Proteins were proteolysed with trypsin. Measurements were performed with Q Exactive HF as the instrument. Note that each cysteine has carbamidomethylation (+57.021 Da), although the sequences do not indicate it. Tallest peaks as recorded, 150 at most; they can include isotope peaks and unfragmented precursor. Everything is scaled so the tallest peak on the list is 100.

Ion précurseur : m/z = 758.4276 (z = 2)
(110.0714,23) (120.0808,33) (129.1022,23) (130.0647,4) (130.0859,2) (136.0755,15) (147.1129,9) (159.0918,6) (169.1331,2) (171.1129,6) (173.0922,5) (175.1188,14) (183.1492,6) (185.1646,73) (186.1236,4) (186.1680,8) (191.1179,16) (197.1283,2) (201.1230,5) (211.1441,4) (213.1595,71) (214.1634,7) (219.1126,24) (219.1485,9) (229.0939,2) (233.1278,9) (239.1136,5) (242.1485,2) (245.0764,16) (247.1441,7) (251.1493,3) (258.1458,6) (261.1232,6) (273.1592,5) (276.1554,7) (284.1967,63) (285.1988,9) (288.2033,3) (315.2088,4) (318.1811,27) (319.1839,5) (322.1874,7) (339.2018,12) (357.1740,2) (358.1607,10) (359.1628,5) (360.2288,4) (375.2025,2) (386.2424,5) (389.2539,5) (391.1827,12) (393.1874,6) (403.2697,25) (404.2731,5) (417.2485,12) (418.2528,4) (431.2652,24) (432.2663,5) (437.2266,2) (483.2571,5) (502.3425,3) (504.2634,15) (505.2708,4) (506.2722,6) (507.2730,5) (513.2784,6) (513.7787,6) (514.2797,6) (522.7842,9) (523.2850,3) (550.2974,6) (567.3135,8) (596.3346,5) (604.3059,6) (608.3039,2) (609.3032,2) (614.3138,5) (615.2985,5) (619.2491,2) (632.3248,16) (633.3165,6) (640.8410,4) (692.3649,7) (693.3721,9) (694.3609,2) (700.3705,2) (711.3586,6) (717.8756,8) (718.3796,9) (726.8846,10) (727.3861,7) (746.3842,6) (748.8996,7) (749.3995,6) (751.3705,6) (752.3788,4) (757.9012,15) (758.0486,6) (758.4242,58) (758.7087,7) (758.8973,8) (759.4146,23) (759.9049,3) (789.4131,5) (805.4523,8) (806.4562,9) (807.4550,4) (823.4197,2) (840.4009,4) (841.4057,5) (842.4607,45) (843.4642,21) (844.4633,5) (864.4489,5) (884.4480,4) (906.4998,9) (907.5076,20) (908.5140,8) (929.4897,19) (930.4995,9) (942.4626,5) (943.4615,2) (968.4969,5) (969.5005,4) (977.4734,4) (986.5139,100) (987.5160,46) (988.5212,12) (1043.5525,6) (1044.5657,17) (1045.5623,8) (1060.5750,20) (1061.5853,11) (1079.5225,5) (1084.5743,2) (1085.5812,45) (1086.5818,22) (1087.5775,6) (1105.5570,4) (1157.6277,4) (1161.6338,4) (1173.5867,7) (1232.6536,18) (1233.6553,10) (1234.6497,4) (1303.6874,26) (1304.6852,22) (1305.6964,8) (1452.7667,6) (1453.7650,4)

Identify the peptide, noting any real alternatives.
IVAFVGSPIQIDEK
P(correct): 0.99

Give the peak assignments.
147.1129,y1 +K
276.1554,y2 +E
391.1827,y3 +D
504.2634,y4 +I
632.3248,y5 +Q
842.4607,y7 +PI
929.4897,y8 +S
986.5139,y9 +G
1085.5812,y10 +V
1232.6536,y11 +F
1303.6874,y12 +A
213.1595,b2 +IV
284.1967,b3 +A
431.2652,b4 +F
129.1022,y1-H2O
130.0859,y1-NH3
258.1458,y2-H2O
614.3138,y5-H2O
615.2985,y5-NH3
968.4969,y9-H2O
693.3721,y13-NH3 2+
185.1646,a2
403.2697,a4
758.4242,prec 2+
171.1129,internal-VA
183.1492,internal-PI-CO
191.1179,internal-AF-CO
211.1441,internal-PI
219.1126,internal-AF
219.1485,internal-FV-CO
242.1485,internal-IQ
247.1441,internal-FV
318.1811,internal-VAF
339.2018,internal-PIQ
357.1740,internal-QID
375.2025,internal-AFVG
417.2485,internal-VAFV
567.3135,internal-PIQID
120.0808,F immonium
186.1680,a2 isotope
214.1634,b2 isotope
285.1988,b3 isotope
319.1839,internal-VAF isotope
404.2731,a4 isotope
418.2528,internal-VAFV isotope
432.2663,b4 isotope
505.2708,y4 isotope
843.4642,y7 isotope
844.4633,y7 2nd isotope
930.4995,y8 isotope
969.5005,y9-H2O isotope
987.5160,y9 isotope
988.5212,y9 2nd isotope
1086.5818,y10 isotope
1087.5775,y10 2nd isotope
1233.6553,y11 isotope
1234.6497,y11 2nd isotope
1304.6852,y12 isotope
1305.6964,y12 2nd isotope
Likely also present: DELLHTLSVPSFR [z=2] - y1 175.1188, b2 245.0764, y2 322.1874, b3 358.1607, y4 506.2722, b5 608.3039, y7 805.4523, y8 906.4998